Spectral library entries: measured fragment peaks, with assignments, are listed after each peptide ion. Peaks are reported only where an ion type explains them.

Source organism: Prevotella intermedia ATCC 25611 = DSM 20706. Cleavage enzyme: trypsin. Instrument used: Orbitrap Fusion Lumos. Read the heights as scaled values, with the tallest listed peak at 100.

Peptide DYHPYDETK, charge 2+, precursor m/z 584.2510
m=84.080;h=13.5[K-17 immonium]  m=110.071;h=60.5[H immonium]  m=129.102;h=56.0[y1-18]  m=130.086;h=18.7[y1-17]  m=136.076;h=16.4[Y immonium]  m=147.113;h=34.8[y1]  m=230.149;h=7.6[y2-18]  m=248.161;h=22.3[y2]
m=251.103;h=16.7[a2]  m=301.130;h=10.0[YH internal]  m=376.148;h=8.4[PYD internal]  m=398.146;h=27.4[b3-18]  m=416.157;h=42.9[b3]  m=436.202;h=9.7[y7-18^2+]  m=445.206;h=17.0[y7^2+]  m=505.194;h=11.2[PYDE internal]
m=752.347;h=100.0[y6]  m=791.300;h=12.9[b6]
ID confidence: very high, 99%

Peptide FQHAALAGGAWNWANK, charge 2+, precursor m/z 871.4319
m=110.071;h=52.3[H immonium]  m=120.081;h=27.2[F immonium]  m=129.102;h=26.1[y1-18]  m=130.086;h=9.4[y1-17]  m=147.113;h=15.1[y1]  m=159.091;h=29.9[W immonium]  m=181.109;h=12.0[HA-28 internal]  m=209.103;h=51.1[HA internal]
m=259.108;h=14.6[b2-17]  m=261.156;h=34.3[y2]  m=276.134;h=12.0[b2]  m=280.141;h=29.1[HAA internal]  m=301.129;h=21.9[WN internal]  m=332.193;h=35.7[y3]  m=372.167;h=12.3[AWN internal]  m=393.225;h=15.6[HAAL internal]
m=395.184;h=23.2[b3-18]  m=413.193;h=100.0[b3]  m=484.231;h=43.9[b4]  m=518.272;h=37.1[y4]  m=527.272;h=9.0[a5]  m=555.268;h=54.2[b5]  m=615.287;h=12.2[y5-17]  m=632.315;h=33.8[y5]
m=640.356;h=10.1[a6]  m=668.352;h=45.1[b6]  m=733.869;h=31.8[y14^2+]  m=739.389;h=25.4[b7]  m=818.396;h=17.5[y6]  m=853.434;h=12.3[b9]  m=924.471;h=22.8[b10]  m=946.451;h=18.8[y8]
m=1003.474;h=75.0[y9]  m=1074.511;h=87.3[y10]  m=1187.598;h=41.9[y11]  m=1224.596;h=16.5[b12]  m=1258.632;h=67.0[y12]  m=1329.669;h=38.2[y13]  m=1466.729;h=14.4[y14]  m=1467.739;h=14.7[y14 13C]
ID confidence: very high, 99%

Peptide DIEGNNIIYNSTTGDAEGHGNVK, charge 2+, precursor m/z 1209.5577
m=201.123;h=33.9[a2]  m=229.093;h=8.9[NN internal]  m=229.118;h=23.3[b2]  m=283.104;h=9.4[EGN-18 internal]  m=286.115;h=13.8[GNN internal]  m=301.115;h=9.2[EGN internal]  m=342.178;h=8.8[NNI internal]  m=358.161;h=14.8[b3]
m=399.199;h=16.7[GNNI internal]  m=415.158;h=17.3[EGNN internal]  m=417.246;h=34.1[y4]  m=511.216;h=21.3[b5-18]  m=529.229;h=10.7[b5]  m=554.306;h=34.1[y5]  m=611.327;h=63.6[y6]  m=625.258;h=9.9[b6-18]
m=626.244;h=49.9[b6-17]  m=643.269;h=55.7[b6]  m=728.359;h=9.7[a7]  m=738.344;h=10.8[b7-18]  m=739.328;h=39.4[b7-17]  m=740.369;h=16.0[y7]  m=756.354;h=71.4[b7]  m=811.407;h=62.5[y8]
m=852.411;h=12.8[b8-17]  m=926.433;h=11.5[y9]  m=983.456;h=36.7[y10]  m=1084.504;h=34.7[y11]  m=1185.551;h=32.3[y12]  m=1254.572;h=10.0[y13-18]  m=1272.584;h=55.3[y13]  m=1368.613;h=8.7[y14-18]
m=1369.604;h=21.1[y14-17]  m=1386.626;h=65.4[y14]  m=1531.679;h=16.9[y15-18]  m=1532.671;h=24.9[y15-17]  m=1549.690;h=100.0[y15]  m=1644.760;h=11.5[y16-18]  m=1645.754;h=18.0[y16-17]  m=1662.774;h=66.3[y16]
m=1775.853;h=8.6[y17]
ID confidence: very high, 99%

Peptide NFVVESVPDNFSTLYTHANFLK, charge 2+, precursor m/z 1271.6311
m=120.080;h=6.2[F immonium]  m=129.102;h=4.5[y1-18]  m=199.144;h=5.9[VV internal]  m=229.118;h=6.2[VE internal]  m=234.124;h=28.2[a2]  m=262.119;h=58.5[b2]  m=298.139;h=8.7[VES-18 internal]  m=316.149;h=5.5[VES internal]
m=327.130;h=3.7[PDN internal]  m=328.187;h=8.4[VVE internal]  m=333.192;h=8.3[a3]  m=344.161;h=9.9[b3-17]  m=361.187;h=100.0[b3]  m=407.267;h=5.6[y3]  m=443.230;h=6.2[b4-17]  m=460.256;h=20.8[b4]
m=470.216;h=4.1[HANF internal]  m=474.200;h=3.8[PDNF internal]  m=521.310;h=6.3[y4]  m=561.231;h=4.0[PDNFS internal]  m=572.267;h=3.8[b5-17]  m=589.301;h=8.0[b5]  m=592.345;h=11.6[y5]  m=658.319;h=12.7[b6-18]
m=676.331;h=8.0[b6]  m=729.404;h=17.6[y6]  m=757.390;h=4.2[b7-18]  m=830.453;h=20.2[y7]  m=884.440;h=8.3[y15^2+]  m=993.517;h=18.0[y8]  m=1106.597;h=8.0[y9]  m=1207.641;h=10.3[y10]
m=1294.678;h=11.6[y11]  m=1555.786;h=10.5[y13]  m=1749.868;h=7.6[y15-18]  m=1750.863;h=13.3[y15-18 13C]  m=1767.868;h=74.8[y15]  m=1953.980;h=7.1[y17]
ID confidence: very high, 99%

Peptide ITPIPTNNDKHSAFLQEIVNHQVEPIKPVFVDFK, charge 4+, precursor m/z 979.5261
m=129.102;h=12.5[y1-18]  m=147.113;h=6.7[y1]  m=187.144;h=27.1[a2]  m=197.129;h=6.8[b2-18]  m=215.139;h=18.7[b2]  m=294.182;h=43.6[y2]  m=312.192;h=8.7[b3]  m=409.209;h=6.7[y3]
m=542.222;h=12.2[PTNND internal]  m=558.294;h=6.4[PVFVD internal]  m=655.346;h=9.6[y5]  m=670.319;h=6.3[PTNNDK internal]  m=841.966;h=5.0[y14^2+]  m=851.469;h=32.4[b8]  m=898.992;h=5.5[y15^2+]  m=948.524;h=5.1[y16^2+]
m=949.026;h=7.0[y16^2+ 13C]  m=1005.068;h=4.6[y17^2+]  m=1069.591;h=7.5[y18^2+]  m=1125.108;h=5.0[y19-17^2+]  m=1133.612;h=5.5[y19^2+]  m=1164.281;h=38.4[y30^3+]  m=1164.614;h=100.0[y30^3+ 13C]  m=1189.702;h=22.6[y10]
m=1190.164;h=4.6[y20^2+]  m=1234.326;h=6.5[y32^3+]  m=1234.658;h=19.6[y32^3+ 13C]  m=1263.693;h=4.6[y21^2+]  m=1300.729;h=5.3[y11-18]  m=1318.744;h=10.4[y11]  m=1342.727;h=5.1[y23^2+]  m=1411.261;h=6.0[y24^2+]
m=1417.812;h=11.1[y12]
ID confidence: very high, 99%